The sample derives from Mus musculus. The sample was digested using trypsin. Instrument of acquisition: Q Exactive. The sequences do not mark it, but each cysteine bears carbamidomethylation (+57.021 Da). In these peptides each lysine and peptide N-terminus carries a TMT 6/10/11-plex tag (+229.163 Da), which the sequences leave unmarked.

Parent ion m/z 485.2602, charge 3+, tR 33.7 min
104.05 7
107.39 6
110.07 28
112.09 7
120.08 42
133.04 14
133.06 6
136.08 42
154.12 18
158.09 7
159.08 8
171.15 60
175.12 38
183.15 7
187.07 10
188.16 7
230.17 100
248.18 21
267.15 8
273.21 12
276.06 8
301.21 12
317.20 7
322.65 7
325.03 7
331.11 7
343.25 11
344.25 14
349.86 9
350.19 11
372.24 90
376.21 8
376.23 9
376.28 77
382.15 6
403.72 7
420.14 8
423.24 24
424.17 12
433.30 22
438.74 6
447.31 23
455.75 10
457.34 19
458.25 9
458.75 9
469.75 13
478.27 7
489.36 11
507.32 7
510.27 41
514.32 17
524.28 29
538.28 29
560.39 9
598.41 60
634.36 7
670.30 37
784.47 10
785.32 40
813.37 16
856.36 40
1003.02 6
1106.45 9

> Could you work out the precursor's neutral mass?
It comes to 1452.759 Da, via (m/z − 1.00728) × 3.

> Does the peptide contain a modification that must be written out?
No modification to report.

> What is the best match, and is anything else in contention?
AAIIADCSTFR
P(correct): 0.99
Other possibilities: none close

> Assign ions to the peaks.
175.12: y1 +R, 423.24: y3 +TF, 510.27: y4 +S, 670.30: y5 +C, 785.32: y6 +D, 856.36: y7 +A, 301.21: b1 +A, 372.24: b2 +A, 598.41: b4 +II, 784.47: b6 +AD, 158.09: y1-NH3, 273.21: a1, 344.25: a2, 457.34: a3, 112.09: Imm-R-NH3, 120.08: Imm-F, 133.04: Imm-C(cam), 230.17: cleaved tag

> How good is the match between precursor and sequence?
The calculated m/z comes out at 485.2605, for an error of -0.7 ppm.

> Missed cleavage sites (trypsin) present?
The peptide contains none.

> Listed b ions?
b1, b2, b4 and b6.